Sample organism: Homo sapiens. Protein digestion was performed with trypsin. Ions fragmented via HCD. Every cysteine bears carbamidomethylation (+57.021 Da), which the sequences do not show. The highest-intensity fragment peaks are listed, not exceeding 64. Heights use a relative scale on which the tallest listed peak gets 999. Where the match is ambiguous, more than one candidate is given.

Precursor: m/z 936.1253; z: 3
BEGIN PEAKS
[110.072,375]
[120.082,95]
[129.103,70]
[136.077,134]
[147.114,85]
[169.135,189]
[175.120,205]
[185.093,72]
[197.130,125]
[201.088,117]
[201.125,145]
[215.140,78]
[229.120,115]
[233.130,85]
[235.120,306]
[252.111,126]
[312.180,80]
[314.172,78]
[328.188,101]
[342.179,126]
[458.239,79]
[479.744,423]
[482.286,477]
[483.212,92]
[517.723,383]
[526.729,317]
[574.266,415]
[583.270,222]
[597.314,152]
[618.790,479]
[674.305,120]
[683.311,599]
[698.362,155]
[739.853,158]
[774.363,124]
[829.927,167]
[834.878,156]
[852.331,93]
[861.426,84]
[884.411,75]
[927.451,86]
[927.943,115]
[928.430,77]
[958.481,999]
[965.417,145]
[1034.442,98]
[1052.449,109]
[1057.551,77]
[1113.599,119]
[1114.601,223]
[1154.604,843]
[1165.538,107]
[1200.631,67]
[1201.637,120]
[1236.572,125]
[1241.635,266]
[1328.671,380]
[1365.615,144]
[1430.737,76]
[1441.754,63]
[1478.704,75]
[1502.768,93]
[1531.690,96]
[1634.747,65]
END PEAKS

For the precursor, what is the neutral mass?
2805.354 Da [(m/z − 1.00728) × 3].

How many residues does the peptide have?
Its length is 25 residues.

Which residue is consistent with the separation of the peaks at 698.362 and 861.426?
Difference 163.064, in line with tyrosine (Y) (residue mass 163.063).

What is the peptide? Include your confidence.
  HPSHDYDISLAELSSPVPYTN[Deamidated]AVHR (secure, 99%)

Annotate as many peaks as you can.
* 175.12 = y1+
* 312.18 = y2+
* 482.29 = y4+
* 597.31 = y5+
* 698.36 = y6+
* 861.43 = y7+
* 958.48 = y8+
* 479.74 = y8++
* 1057.55 = y9+
* 1154.60 = y10+
* 1241.64 = y11+
* 1328.67 = y12+
* 1441.75 = y13+
* 235.12 = b2+
* 852.33 = b7+
* 965.42 = b8+
* 483.21 = b8++
* 1052.45 = b9+
* 526.73 = b9++
* 1165.54 = b10+
* 583.27 = b10++
* 1236.57 = b11+
* 618.79 = b11++
* 1365.62 = b12+
* 683.31 = b12++
* 1478.70 = b13+
* 739.85 = b13++
* 233.13 = y4-NH3++
* 1034.44 = b9-H2O+
* 517.72 = b9-H2O++
* 574.27 = b10-H2O++
* 674.31 = b12-H2O++
* 774.36 = b14-H2O++
* 1634.75 = b15-H2O+
* 169.14 = int(PV-CO)
* 185.09 = int(PS)
* 197.13 = int(PV)
* 201.09 = int(AE)
* 201.13 = int(IS)
* 229.12 = int(DI)
* 314.17 = int(LAE)
* 110.07 = immonium H
* 136.08 = immonium Y